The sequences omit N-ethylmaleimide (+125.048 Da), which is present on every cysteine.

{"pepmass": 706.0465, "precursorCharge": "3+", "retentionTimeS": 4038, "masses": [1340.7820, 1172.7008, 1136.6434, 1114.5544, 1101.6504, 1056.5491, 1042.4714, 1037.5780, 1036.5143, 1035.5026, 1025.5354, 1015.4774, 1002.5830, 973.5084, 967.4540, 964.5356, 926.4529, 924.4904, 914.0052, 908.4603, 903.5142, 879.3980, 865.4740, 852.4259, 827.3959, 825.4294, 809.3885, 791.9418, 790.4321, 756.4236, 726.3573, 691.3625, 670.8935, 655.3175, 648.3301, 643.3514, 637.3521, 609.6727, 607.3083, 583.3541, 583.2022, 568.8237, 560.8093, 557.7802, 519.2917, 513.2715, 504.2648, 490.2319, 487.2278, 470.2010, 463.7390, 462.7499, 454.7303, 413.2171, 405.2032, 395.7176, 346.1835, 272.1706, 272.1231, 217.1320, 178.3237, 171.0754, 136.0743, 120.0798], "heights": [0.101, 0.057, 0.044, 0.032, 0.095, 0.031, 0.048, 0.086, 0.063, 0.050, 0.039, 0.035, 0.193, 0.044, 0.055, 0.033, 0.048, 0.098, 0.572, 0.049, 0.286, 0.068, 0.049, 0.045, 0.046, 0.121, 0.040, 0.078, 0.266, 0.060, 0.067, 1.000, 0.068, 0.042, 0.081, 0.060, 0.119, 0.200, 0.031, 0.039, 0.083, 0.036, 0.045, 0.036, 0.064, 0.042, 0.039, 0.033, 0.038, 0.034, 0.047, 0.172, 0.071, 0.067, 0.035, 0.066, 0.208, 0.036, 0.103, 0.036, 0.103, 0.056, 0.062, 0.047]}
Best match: TSTPFAGNPAAVVLVPANHPR (99%)
PTMs: none | Precursor mass error: -2.3 ppm | Explained intensity: 61% | Cleavages seen: 13 of 20 | Observed mass: 2115.118 Da | Cleavage: one end was not made by the enzyme | Residues whose order the peaks leave open: T1-S2, G7-N8, P9-A10, P16-H19, P20-R21
Fragment matches: 120.0798 [Imm-F] | 171.0754 [b2-18] | 272.1231 [b3-18] | 272.1706 [y2] | 346.1835 [y6^2] | 395.7176 [y7^2] | 487.2278 [PFAGN internal] | 609.6727 [y18^3] | 643.3514 [y19^3] | 670.8935 [y13^2] | 691.3625 [y6] | 756.4236 [y15^2] | 790.4321 [y7] | 791.9418 [y16^2] | 865.4740 [y17^2] | 903.5142 [y8] | 914.0052 [y18^2] | 964.5356 [y19^2] | 1002.5830 [y9] | 1015.4774 [b11] | 1101.6504 [y10] | 1114.5544 [b12] | 1172.7008 [y11] | 1340.7820 [y13]

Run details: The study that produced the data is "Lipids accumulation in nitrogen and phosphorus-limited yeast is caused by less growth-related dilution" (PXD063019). Species in the dataset: Yarrowia lipolytica and Rhodotorula toruloides. Cryomilled cells lysed in SDS, reduced, NEM-alkylated, methanol-chloroform precipitated, UPS2 spiked, LysC/trypsin digested, medium-pH reverse-phase fractionated into 24 fractions; label-free DDA on nLC-1200 with Orbitrap Fusion Lumos, 90-min gradient. The sample: strain: IFO0880; material: cells; method: label-free data-dependent acquisition, Orbitrap Fusion Lumos. Proteolytic enzyme: trypsin. Precursor fragmentation: HCD.